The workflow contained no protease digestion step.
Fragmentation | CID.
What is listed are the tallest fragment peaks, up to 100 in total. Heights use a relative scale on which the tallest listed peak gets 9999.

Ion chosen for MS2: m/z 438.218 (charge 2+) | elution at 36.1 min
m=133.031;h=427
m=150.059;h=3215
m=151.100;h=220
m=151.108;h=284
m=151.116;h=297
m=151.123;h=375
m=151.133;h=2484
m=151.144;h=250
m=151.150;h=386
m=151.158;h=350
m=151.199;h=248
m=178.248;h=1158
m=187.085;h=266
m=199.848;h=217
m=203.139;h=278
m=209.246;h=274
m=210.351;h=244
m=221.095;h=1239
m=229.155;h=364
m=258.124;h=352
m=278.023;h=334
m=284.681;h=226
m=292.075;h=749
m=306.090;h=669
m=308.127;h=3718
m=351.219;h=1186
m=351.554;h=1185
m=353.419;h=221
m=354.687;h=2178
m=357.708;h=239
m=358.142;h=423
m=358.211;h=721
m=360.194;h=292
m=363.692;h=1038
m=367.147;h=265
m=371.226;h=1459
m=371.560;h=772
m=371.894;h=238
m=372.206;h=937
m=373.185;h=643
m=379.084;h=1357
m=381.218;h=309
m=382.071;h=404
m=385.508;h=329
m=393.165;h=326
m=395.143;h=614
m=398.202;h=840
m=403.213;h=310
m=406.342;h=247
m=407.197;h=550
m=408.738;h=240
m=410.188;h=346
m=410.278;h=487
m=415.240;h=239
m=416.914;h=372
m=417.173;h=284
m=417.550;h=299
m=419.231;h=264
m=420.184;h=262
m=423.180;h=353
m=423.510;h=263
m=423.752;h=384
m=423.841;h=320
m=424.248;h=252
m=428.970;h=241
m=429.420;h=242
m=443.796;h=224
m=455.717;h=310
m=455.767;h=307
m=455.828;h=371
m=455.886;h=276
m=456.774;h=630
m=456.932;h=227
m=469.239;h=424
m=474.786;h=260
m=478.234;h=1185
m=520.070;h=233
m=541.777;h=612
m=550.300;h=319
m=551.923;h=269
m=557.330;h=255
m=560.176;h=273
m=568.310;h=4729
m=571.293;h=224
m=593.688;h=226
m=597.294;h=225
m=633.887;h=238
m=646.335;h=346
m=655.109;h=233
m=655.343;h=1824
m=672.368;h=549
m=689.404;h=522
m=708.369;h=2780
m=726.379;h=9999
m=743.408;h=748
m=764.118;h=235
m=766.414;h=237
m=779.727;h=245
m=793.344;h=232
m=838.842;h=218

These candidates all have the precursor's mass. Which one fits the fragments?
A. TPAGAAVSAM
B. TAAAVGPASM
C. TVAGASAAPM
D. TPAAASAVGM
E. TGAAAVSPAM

A - TPAGAAVSAM. Matched b and y fragment ions: 10 for A, 4 for B, 2 for C, 2 for D and 5 for E.

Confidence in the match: 98%
Fragment matches: 726.379: b9 | 568.310: b7 | 308.127: y3 | 150.059: y1 | 708.369: b9-H2O | 655.343: b8 | 221.095: y2 | 478.234: y5 | 398.202: b5 | 407.197: y4 | 469.239: b6 | 550.300: b7-H2O